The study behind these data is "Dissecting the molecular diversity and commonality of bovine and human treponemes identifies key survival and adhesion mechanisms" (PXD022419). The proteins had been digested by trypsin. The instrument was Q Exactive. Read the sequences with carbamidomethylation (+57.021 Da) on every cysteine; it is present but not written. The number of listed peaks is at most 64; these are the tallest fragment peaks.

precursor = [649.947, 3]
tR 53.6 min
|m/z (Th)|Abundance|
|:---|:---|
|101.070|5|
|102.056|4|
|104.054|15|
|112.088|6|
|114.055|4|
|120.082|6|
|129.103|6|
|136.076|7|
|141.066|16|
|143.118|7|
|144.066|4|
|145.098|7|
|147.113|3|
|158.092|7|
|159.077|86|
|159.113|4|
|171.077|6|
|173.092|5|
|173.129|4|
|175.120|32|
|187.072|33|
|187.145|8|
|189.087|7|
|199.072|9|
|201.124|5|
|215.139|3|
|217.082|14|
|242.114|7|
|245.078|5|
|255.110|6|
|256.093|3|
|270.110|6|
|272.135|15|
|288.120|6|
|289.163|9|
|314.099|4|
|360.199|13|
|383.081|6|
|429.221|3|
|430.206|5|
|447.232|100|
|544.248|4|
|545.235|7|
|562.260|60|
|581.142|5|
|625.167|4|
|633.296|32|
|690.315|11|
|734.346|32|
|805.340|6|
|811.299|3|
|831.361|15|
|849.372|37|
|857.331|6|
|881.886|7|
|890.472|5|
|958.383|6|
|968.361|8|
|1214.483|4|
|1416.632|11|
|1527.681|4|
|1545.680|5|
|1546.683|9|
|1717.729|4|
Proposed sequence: DATDESIMTLDTADSANR and a sodium ion in place of a proton (+21.982 Da), position not fixed by the fragments, fairly confident, 90%
Source protein: Flagellin (flaB, A0A0B7GSK7); Location: 181-198
Fragment assignments: 104.05 = Imm-M, 112.09 = Imm-R-NH3, 145.10 = internal AT-CO, 158.09 = y1-NH3, 159.08 = a2, 173.09 = internal AT, 173.13 = internal SI-CO, 175.12 = y1, 187.07 = b2, 187.15 = internal TL-CO, 189.09 = internal TD-CO, 199.07 = internal TD-H2O, 201.12 = internal SI, 215.14 = internal TL, 217.08 = internal TD, 270.11 = b3-H2O, 272.14 = y2-NH3, 288.12 = b3, 289.16 = y2, 360.20 = y3, 429.22 = y4-H2O, 430.21 = y4-NH3, 447.23 = y4, 544.25 = y5-H2O, 545.24 = y5-NH3, 562.26 = y5, 633.30 = y6, 734.35 = y7, 831.36 = y8-H2O, 849.37 = y8, 968.36 = b9-H2O, 1214.48 = b11, 1527.68 = y14-H2O, 1545.68 = y14, 1546.68 = y14 iso1